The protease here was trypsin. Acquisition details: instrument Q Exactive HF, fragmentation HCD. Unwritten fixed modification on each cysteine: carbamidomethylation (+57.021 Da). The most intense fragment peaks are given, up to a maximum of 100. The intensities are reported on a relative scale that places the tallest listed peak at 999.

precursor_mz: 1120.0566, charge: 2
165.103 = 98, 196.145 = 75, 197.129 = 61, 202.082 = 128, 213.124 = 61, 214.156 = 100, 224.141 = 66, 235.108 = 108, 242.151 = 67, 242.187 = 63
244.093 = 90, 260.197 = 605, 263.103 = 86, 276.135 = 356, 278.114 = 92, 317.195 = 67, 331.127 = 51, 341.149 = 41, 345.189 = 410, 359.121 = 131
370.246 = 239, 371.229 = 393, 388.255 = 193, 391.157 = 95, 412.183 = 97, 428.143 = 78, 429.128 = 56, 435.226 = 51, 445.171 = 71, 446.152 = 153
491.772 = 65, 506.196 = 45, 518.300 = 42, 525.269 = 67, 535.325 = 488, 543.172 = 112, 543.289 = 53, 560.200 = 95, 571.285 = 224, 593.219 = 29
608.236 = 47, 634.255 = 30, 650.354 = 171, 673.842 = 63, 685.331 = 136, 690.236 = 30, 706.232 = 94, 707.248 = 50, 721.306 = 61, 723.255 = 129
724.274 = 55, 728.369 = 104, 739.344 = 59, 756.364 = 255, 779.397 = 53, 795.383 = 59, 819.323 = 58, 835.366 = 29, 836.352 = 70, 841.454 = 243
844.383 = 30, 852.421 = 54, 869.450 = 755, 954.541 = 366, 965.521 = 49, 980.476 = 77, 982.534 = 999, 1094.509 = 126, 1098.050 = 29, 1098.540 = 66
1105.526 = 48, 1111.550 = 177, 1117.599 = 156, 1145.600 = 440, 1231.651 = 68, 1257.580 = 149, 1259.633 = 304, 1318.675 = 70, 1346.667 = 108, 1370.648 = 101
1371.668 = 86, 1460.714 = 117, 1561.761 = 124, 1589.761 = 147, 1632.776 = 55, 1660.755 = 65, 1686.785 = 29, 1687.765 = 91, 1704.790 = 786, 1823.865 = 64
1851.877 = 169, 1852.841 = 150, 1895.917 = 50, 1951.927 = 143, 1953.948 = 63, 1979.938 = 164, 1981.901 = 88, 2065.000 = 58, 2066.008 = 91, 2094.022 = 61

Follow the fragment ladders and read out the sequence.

The precursor's neutral mass is 2238.099 Da, given m/z 1120.0566 and charge 2+.

y series, read from the C-terminus, beginning at water plus a proton (19.018):
y2 260.197: +241.179 = a gap that may be K + L/I (this step gives no order)
y3 388.255: +128.058 = Q
y4 535.325: +147.070 = F
y5 650.354: +115.029 = D
y6 779.397: +129.043 = E
y8 980.476: +201.079 = a gap that may be N + S (this step gives no order)
y9 1094.509: +114.033 = N
y10 1257.580: +163.071 = Y
y11 1370.648: +113.068 = L/I
From the last y ion to the intact peptide (MH+): 868.46 = an unassigned stretch

Here is the b series, read from the N-terminus and starting from a proton (1.007):
b 345.189: +344.182 = an unassigned stretch
b 571.285: +226.096 = a gap that may be E + P (this step gives no order)
b 685.331: +114.046 = N
b 756.364: +71.033 = A
b 869.450: +113.086 = L/I
b 982.534: +113.084 = L/I
b 1145.600: +163.066 = Y
b 1259.633: +114.033 = N
b 1346.667: +87.034 = S
b 1460.714: +114.047 = N
b 1589.761: +129.047 = E
b 1704.790: +115.029 = D
b 1851.877: +147.087 = F
b 1979.938: +128.061 = Q
Subtracting water and the last b ion from MH+: 241.16 = a gap that may be L/I + Q (this step gives no order)

Combined: [344.182 Da][226.096 Da]NALLYNSNEDFQ[241.179 Da]. These steps give only the mass of each gap. I and L are not distinguished.

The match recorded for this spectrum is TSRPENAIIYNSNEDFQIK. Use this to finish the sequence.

TSR weighs 344.181, for the gap of 344.182.
PE weighs 226.095, for the gap of 226.096.
IK weighs 241.179, for the gap of 241.179.
The peptide's calculated mass is 2238.092 Da.

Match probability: 99%
Ions assigned:
int NS 202.082
int QI-CO 214.156
int DF-CO 235.108
int QI 242.151
y_2-H2O 242.187
int EN 244.093
y_2 260.197
int DF 263.103
int FQ 276.135
int YN 278.114
a_3 317.195
int SNE 331.127
int PEN 341.149
b_3 345.189
int NED 359.121
y_3-H2O 370.246
y_3-NH3 371.229
y_3 388.255
int PENA 412.183
int NSNE 445.171
int SNED 446.152
b_9^2+ 491.772
y_4-NH3 518.300
int PENAI 525.269
y_4 535.325
a_5 543.289
b_5 571.285
y_5 650.354
b_12^2+ 673.842
b_6 685.331
a_7 728.369
b_7-NH3 739.344
b_7 756.364
y_6 779.397
b_14^2+ 795.383
a_8 841.454
b_15-NH3^2+ 844.383
b_8-NH3 852.421
b_8 869.450
a_9 954.541
y_8 980.476
b_9 982.534
y_9 1094.509
prec-NH3^2+ 1111.550
a_10 1117.599
b_10 1145.600
a_11 1231.651
y_10 1257.580
b_11 1259.633
a_12 1318.675
b_12 1346.667
y_11 1370.648
b_13 1460.714
a_14 1561.761
b_14 1589.761
b_15-H2O 1686.785
b_15-NH3 1687.765
b_15 1704.790
a_16 1823.865
b_16 1851.877
a_17 1951.927
b_17 1979.938